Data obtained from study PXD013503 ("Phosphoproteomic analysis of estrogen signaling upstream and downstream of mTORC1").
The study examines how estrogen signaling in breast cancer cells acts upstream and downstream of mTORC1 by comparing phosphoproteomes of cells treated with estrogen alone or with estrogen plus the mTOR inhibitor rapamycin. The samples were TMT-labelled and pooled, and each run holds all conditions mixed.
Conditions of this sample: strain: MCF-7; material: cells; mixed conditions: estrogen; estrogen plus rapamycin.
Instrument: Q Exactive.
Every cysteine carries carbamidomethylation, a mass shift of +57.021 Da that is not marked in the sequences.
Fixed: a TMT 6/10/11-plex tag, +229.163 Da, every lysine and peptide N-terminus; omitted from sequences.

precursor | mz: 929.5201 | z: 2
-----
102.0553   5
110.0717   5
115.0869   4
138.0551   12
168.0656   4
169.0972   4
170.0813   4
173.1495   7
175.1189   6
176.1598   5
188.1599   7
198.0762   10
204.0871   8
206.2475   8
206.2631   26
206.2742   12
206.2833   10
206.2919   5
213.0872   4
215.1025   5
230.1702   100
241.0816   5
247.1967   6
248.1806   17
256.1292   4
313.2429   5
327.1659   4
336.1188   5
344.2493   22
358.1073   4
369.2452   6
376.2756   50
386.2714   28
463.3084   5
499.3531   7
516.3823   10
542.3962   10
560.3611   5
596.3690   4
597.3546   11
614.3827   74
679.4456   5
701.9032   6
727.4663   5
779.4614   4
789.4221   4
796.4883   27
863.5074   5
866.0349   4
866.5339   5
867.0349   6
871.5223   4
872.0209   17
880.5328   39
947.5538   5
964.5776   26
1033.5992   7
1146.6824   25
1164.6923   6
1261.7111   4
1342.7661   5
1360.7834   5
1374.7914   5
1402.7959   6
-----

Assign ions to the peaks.
376.2756 = y_1 +K; 679.4456 = y_3 +FR; 964.5776 = y_6 +PST; 386.2714 = b_1 +R; 499.3531 = b_2 +I; 614.3827 = b_3 +D; 727.4663 = b_4 +I; 947.5538 = y_6-NH3; 1033.5992 = y_7-H3PO4; 1146.6824 = y_8-H3PO4; 1261.7111 = y_9-H3PO4; 1374.7914 = y_10-H3PO4; 596.3690 = b_3-H2O; 597.3546 = b_3-NH3; 796.4883 = b_5-H3PO4; 880.5328 = p-H3PO4++; 230.1702 = cleaved tag

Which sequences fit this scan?
1. RIDIS[+79.9663]PSTFRK: near certain, 99%

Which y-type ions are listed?
y1, y3 and y6.